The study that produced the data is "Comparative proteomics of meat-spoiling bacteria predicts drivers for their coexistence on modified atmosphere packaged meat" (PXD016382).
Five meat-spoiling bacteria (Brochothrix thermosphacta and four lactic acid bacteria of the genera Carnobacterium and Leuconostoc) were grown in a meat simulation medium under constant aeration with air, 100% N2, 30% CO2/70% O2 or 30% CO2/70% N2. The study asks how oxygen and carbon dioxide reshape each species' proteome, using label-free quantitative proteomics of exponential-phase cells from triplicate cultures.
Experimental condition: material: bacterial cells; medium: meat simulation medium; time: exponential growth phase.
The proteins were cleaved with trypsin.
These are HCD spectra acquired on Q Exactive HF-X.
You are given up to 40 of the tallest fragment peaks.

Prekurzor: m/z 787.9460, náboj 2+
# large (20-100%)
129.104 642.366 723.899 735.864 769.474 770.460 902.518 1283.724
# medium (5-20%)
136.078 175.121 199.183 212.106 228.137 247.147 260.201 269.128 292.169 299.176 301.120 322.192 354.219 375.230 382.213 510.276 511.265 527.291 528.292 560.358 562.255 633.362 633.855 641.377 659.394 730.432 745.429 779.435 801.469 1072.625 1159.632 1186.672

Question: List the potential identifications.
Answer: KYPNGITAANGLTVR
Estimated confidence: 0.99
Competing matches: nothing close

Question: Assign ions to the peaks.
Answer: 175.121 [y1], 659.394 [y6], 730.432 [y7], 801.469 [y8], 902.518 [y9], 1072.625 [y11], 1186.672 [y12], 1283.724 [y13], 642.366 [y13++], 723.899 [y14++], 292.169 [b2], 641.377 [y6-H2O], 633.362 [y13-H2O++], 633.855 [y13-NH3++], 779.435 [prec-NH3++], 212.106 [int PN], 269.128 [int PNG], 382.213 [int PNGI], 136.078 [Y immonium]

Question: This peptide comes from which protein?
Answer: Cell division ATP-binding protein FtsE (ftsE, A0A2R7ZY26, Carnobacterium divergens), residues 10 to 24; number of other genes with the same peptide: 1.

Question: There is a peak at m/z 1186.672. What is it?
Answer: The m/z 1186.672 peak is y12, meaning the last 12 residues (NGITAANGLTVR), charge 1+.

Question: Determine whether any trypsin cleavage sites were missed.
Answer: After K1; 1 in total.